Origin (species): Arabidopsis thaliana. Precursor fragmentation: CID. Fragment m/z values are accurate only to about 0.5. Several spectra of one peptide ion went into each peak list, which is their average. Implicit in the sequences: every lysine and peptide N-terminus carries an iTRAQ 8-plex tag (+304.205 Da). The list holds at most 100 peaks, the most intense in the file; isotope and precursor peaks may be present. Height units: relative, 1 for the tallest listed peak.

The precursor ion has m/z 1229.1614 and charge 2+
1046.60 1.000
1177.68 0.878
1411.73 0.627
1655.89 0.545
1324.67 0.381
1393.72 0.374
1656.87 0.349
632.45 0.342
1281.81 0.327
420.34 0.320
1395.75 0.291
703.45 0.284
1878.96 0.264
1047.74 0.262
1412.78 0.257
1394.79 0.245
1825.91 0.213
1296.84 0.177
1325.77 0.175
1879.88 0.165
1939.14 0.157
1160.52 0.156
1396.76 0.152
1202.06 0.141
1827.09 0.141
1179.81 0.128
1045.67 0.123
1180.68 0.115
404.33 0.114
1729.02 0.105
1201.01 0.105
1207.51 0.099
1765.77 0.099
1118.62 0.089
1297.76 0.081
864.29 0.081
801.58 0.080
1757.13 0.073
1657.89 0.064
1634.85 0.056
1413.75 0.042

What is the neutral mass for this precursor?
2456.308 Da. Working: subtract the proton mass 1.00728 from the m/z, then multiply by 2.

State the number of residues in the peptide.
Residues: 17.

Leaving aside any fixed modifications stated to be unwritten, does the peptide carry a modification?
No, none.

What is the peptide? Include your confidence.
DVLAVMEDFSPEQLGAK - high

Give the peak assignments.
420.34	b1
632.45	b3
703.45	b4
1046.60	y7
1047.74	y7+i
1177.68	b8
1324.67	b9
1325.77	b9+i
1393.72	b10-H2O
1394.79	b10-H2O+i
1395.75	y10
1396.76	y10+i
1411.73	b10
1412.78	b10+i
1655.89	y12
1656.87	y12+i
1765.77	b13
1825.91	y14
1827.09	y14+i
1878.96	b14
1879.88	b14+i
1939.14	y15

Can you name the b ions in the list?
b1, b3, b4, b8, b9, b10, b13 and b14.

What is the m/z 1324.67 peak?
It is b9 at m/z 1324.67: the first 9 residues (DVLAVMEDF), charge 1+.

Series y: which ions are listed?
y7, y10, y12, y14 and y15.